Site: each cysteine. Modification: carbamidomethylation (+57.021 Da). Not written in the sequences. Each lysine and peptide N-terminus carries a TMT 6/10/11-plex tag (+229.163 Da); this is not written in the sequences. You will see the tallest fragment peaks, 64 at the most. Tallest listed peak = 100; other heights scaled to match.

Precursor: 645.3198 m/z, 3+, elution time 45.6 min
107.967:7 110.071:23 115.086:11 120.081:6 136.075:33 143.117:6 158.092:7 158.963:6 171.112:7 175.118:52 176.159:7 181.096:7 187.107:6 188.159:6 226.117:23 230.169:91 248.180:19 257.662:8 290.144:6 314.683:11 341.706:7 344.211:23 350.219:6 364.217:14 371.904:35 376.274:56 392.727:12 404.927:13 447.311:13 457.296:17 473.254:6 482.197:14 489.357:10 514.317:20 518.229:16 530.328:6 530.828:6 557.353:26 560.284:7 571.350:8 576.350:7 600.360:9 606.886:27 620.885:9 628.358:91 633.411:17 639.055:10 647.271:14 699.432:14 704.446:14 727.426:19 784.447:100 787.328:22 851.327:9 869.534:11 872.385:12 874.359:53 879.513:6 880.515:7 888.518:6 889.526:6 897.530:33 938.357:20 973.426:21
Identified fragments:
ion	m/z
y1+ +R	175.118
y2+ +D	290.144
y4+ +NN	518.229
y5+ +E	647.271
y7+ +GM[+15.9949]	851.327
y8+ +S	938.357
b1+ +N	344.211
b2+ +L	457.296
b3+ +G	514.317
b4+ +N	628.358
b5+ +V	727.426
b6+ +G	784.447
b7+ +L	897.530
y1-NH3+	158.092
y7-CH4SO+	787.328
y8-CH4SO+	874.359
y9-CH4SO+	973.426
b7-H2O+	879.513
a4+	600.360
a5+	699.432
a7+	869.534
cleaved tag	230.169
Matches:
1. NLGNVGLVSGM[+15.9949]ENNDR	very high
PTMs: oxidation on M11
Theoretical neutral mass: 1932.9526 Da
Explained intensity: 55%
Bond coverage: 13 of 15
Source protein: Inositol 1,4,5-triphosphate receptor associated 2 (Irag2, Q60664)
Residues: 366-381
Species: Mus musculus
Neutral mass: 1932.938 Da
Stretches of unproven order: G10-M11

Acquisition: The sample is from Mus musculus. The sample: material: CD4+ T cell blasts; extract: streptavidin affinity purification; mixed: p110δ-AviTag vs control pull-down, unstimulated vs TCR-stimulated. Enzyme used for proteolysis: trypsin. Instrument: Q Exactive Plus, HCD.